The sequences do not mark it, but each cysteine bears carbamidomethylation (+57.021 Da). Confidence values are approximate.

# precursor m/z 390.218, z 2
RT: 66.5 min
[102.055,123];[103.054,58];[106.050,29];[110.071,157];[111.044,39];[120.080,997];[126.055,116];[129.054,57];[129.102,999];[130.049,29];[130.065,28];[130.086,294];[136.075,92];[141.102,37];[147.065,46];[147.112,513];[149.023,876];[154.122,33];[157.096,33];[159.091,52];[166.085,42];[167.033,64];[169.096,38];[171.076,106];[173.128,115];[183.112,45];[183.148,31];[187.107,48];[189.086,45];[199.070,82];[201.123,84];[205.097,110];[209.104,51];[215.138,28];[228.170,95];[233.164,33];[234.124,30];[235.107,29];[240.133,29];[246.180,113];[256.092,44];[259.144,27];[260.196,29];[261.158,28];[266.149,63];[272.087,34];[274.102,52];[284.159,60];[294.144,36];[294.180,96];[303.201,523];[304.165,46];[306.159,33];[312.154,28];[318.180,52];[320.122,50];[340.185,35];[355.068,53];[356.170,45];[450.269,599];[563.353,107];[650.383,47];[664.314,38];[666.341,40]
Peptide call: ESIFGVK
Conf.: 0.99
Mods: none | Chemical formula: C36H58N8O11 | Theoretical neutral mass: 778.4225 Da | Bonds covered: 6 of 6 | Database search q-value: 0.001 | Protein match: Large ribosomal subunit protein uL23 (rplW, P42924) | Position in protein: 44-50 | Organism: Bacillus subtilis
Peak identities:
[102.055,123] [a1];[103.054,58] [n/a];[106.050,29] [n/a];[110.071,157] [n/a];[111.044,39] [n/a];[120.080,997] [immonium F];[126.055,116] [n/a];[129.054,57] [n/a];[129.102,999] [y1-H2O];[130.049,29] [n/a];[130.065,28] [n/a];[130.086,294] [y1-NH3];[136.075,92] [n/a];[141.102,37] [n/a];[147.065,46] [n/a];[147.112,513] [y1];[149.023,876] [n/a];[154.122,33] [n/a];[157.096,33] [int. GV];[159.091,52] [n/a];[166.085,42] [n/a];[167.033,64] [n/a];[169.096,38] [n/a];[171.076,106] [n/a];[173.128,115] [int. SI-CO];[183.112,45] [int. SI-H2O];[183.148,31] [n/a];[187.107,48] [n/a];[189.086,45] [a2];[199.070,82] [b2-H2O];[201.123,84] [int. SI];[205.097,110] [int. FG];[209.104,51] [n/a];[215.138,28] [n/a];[228.170,95] [y2-H2O];[233.164,33] [int. IF-CO];[234.124,30] [n/a];[235.107,29] [n/a];[240.133,29] [n/a];[246.180,113] [y2];[256.092,44] [n/a];[259.144,27] [n/a];[260.196,29] [n/a];[261.158,28] [int. IF];[266.149,63] [n/a];[272.087,34] [n/a];[274.102,52] [n/a];[284.159,60] [n/a];[294.144,36] [n/a];[294.180,96] [n/a];[303.201,523] [y3];[304.165,46] [int. FGV];[306.159,33] [n/a];[312.154,28] [b3-H2O];[318.180,52] [int. IFG];[320.122,50] [n/a];[340.185,35] [n/a];[355.068,53] [n/a];[356.170,45] [n/a];[450.269,599] [y4];[563.353,107] [y5];[650.383,47] [y6];[664.314,38] [n/a];[666.341,40] [n/a]

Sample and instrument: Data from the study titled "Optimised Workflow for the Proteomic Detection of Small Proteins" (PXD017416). Sample: Bacillus subtilis subsp. subtilis str. 168. Sample conditions: strain: 168 trp+; material: cells (intracellular proteins); extract: Lys-C digest; method: Q Exactive, HCD. Fragmentation = HCD.